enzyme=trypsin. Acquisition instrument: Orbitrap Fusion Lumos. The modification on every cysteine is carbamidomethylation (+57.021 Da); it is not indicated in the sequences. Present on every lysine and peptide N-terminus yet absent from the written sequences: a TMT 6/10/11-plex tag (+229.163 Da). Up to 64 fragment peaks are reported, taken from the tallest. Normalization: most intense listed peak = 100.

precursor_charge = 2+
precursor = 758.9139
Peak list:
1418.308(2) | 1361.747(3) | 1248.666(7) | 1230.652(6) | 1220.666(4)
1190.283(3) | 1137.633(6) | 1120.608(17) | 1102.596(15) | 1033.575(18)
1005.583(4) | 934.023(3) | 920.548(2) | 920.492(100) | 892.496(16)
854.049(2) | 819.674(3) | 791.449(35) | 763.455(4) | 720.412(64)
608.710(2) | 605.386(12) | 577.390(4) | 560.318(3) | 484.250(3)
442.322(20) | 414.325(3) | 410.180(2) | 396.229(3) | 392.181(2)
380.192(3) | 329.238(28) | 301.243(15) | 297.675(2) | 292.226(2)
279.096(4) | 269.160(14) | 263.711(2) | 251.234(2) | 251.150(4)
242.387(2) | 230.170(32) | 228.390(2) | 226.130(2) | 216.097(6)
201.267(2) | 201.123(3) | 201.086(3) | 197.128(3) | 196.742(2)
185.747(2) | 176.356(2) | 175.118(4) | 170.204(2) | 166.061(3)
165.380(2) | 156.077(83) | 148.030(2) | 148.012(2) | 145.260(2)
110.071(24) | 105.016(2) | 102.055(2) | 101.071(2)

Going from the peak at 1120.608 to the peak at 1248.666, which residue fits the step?
A difference of 128.058 is observed; it matches glutamine (Q), residue mass 128.059.

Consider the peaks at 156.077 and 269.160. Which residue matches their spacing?
The step is 113.083; leucine or isoleucine (L/I) has residue mass 113.084 and matches it.

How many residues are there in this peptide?
The peptide is 11 residues long.

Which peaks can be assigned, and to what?
b_6 920.492 | y_1 156.077 | b_4 720.412 | b_5 791.449 | cleaved tag 230.170 | b_1 329.238 | imm H 110.071 | b_2 442.322 | b_7 1033.575 | b_8 1120.608 | a_6 892.496 | a_1 301.243 | b_8-H2O 1102.596 | y_2 269.160 | b_3 605.386 | b_9 1248.666 | internal SQ 216.097 | b_9-H2O 1230.652 | y_2-H2O 251.150 | a_3 577.390 | a_7 1005.583 | a_5 763.455 | internal YD 279.096 | a_9 1220.666 | internal AE 201.086 | y_3-NH3 380.192 | internal IS 201.123 | y_4 484.250 | b_10 1361.747 | a_2 414.325 | imm Q 101.071 | internal LYD 392.181 | imm E 102.055

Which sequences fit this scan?
1. VLYDAEISQIH, probability 99%

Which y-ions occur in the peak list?
y1, y2 and y4.

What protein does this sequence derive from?
Keratin, type II cytoskeletal 2 epidermal (KRT2, P35908, Homo sapiens), residues 315 to 325.

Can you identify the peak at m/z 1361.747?
You are looking at b_10 at m/z 1361.747, which corresponds to the first 10 residues (VLYDAEISQI), charge 1+.